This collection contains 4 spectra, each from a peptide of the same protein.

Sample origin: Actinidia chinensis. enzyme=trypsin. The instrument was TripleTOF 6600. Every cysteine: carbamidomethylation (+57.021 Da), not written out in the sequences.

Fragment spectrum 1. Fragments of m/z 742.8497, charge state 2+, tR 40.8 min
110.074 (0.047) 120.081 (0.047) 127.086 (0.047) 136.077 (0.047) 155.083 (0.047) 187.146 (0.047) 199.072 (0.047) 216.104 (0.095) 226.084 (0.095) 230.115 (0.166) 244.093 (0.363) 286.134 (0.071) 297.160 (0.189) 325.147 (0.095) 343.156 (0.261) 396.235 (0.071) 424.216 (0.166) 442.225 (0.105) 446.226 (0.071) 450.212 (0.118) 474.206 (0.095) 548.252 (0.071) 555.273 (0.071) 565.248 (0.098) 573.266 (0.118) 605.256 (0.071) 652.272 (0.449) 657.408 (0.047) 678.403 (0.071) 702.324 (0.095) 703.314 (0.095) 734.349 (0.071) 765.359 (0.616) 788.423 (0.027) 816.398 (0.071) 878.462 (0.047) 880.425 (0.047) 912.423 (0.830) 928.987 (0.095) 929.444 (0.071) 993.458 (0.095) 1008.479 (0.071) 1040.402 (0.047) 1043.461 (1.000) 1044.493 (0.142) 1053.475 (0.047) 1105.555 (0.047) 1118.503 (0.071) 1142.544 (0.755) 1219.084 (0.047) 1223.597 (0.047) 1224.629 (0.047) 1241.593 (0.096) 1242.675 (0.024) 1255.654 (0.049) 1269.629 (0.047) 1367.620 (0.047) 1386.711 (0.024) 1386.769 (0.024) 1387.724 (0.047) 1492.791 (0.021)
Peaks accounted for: 120.08 = Imm-F; 226.08 = b2-H2O; 244.09 = b2; 325.15 = b3-H2O; 343.16 = b3; 424.22 = b4-H2O; 442.23 = b4; 450.21 = y4; 565.25 = y5; 573.27 = b5; 652.27 = y6; 702.32 = b6-H2O; 703.31 = b6-NH3; 765.36 = y7; 816.40 = b7-NH3; 912.42 = y8; 1043.46 = y9; 1142.54 = y10; 1223.60 = y11-H2O; 1241.59 = y11
Peptide candidates:
1. ENVVMFLSDMSGR	very strong, 99%

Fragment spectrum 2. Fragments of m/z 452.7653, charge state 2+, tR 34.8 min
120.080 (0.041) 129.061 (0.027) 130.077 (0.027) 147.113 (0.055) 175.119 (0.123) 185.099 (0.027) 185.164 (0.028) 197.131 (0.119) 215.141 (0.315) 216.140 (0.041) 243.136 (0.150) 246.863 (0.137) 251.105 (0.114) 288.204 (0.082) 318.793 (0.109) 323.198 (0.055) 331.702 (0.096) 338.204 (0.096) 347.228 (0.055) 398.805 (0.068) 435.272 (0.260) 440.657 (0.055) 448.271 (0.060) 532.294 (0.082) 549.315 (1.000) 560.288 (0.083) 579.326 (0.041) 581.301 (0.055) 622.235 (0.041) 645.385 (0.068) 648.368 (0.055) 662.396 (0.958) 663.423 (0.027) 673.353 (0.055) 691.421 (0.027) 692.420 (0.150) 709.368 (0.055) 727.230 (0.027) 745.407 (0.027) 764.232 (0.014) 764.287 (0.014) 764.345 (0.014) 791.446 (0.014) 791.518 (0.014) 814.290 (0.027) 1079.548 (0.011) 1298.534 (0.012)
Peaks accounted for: 120.08 = Imm-F; 175.12 = y1; 215.14 = a2; 243.14 = b2; 288.20 = y2; 331.70 = y5(2+); 338.20 = b3-H2O; 435.27 = y3; 532.29 = y4-NH3; 549.32 = y4; 662.40 = y5
Peptide candidates:
1. EIINFLR	strong, 95%

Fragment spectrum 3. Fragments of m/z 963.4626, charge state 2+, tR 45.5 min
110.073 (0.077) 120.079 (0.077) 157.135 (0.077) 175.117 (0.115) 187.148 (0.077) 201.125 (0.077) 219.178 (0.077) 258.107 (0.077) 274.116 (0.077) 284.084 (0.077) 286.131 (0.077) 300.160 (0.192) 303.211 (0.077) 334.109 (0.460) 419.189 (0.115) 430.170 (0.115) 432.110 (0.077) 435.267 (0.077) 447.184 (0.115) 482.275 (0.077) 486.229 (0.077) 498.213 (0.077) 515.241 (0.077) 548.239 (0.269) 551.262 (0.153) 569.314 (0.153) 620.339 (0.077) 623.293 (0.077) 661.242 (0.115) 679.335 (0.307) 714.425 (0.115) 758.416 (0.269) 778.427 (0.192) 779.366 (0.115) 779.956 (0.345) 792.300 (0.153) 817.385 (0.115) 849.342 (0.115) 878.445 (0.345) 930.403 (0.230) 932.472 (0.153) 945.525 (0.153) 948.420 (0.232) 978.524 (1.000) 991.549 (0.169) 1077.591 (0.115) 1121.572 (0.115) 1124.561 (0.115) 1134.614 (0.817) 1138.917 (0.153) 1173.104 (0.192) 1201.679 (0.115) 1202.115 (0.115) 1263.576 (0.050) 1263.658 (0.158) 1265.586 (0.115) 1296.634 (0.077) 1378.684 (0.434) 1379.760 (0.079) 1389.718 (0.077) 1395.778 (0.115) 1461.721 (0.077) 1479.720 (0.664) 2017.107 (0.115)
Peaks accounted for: 120.08 = Imm-F; 175.12 = y1; 201.13 = internal SL; 334.11 = b3; 435.27 = y3; 447.18 = b4; 548.24 = b5; 679.34 = y5; 792.30 = b7; 849.34 = b8; 930.40 = b9-H2O; 978.52 = y8; 1077.59 = y9; 1134.61 = y10; 1263.66 = y11; 1378.68 = y12; 1461.72 = y13-H2O; 1479.72 = y13
Peptide candidates:
1. MSDITDEGVSLVEDLFR	very strong, 99%

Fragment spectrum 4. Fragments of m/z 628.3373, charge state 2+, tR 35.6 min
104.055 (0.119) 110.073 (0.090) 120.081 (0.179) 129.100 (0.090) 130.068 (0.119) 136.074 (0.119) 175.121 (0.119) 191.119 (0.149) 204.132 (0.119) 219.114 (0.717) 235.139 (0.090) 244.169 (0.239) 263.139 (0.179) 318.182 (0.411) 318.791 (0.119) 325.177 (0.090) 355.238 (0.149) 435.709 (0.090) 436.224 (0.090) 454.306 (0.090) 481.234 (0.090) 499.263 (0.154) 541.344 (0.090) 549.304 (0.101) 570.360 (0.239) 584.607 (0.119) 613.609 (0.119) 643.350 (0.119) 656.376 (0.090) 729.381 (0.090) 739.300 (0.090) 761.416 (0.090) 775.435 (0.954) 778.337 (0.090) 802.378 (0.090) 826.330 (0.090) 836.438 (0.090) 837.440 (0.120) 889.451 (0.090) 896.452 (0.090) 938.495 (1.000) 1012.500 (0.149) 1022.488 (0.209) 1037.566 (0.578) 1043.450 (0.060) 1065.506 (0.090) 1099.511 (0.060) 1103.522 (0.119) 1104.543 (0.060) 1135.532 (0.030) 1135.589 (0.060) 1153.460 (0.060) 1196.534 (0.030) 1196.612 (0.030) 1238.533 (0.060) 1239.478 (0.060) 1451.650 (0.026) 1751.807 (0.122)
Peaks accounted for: 120.08 = Imm-F; 136.07 = Imm-Y; 191.12 = a2; 219.11 = b2; 244.17 = y2; 263.14 = internal VY; 318.18 = b3; 454.31 = y4; 541.34 = y5; 775.44 = y7; 802.38 = b7; 938.50 = y8; 1012.50 = b9; 1037.57 = y9
Peptide candidates:
1. AFVYFSSPIPK	very strong, 99%
Probably co-isolated: RIDNFTLGEGVMPASFK, charge 3, m/z 627.99; its peaks: 499.26 = b4; 549.30 = y5; 836.44 = y8; 1135.59 = y11

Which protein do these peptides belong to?
Protein transport Sec1a like (CEY00_Acc07655, A0A2R6RCQ7).

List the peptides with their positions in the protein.
MSDITDEGVSLVEDLFR (64-80), ENVVMFLSDMSGR (99-111), AFVYFSSPIPK (118-128), EIINFLR (417-423).

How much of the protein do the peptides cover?
Covered residues: 48/634 (8%).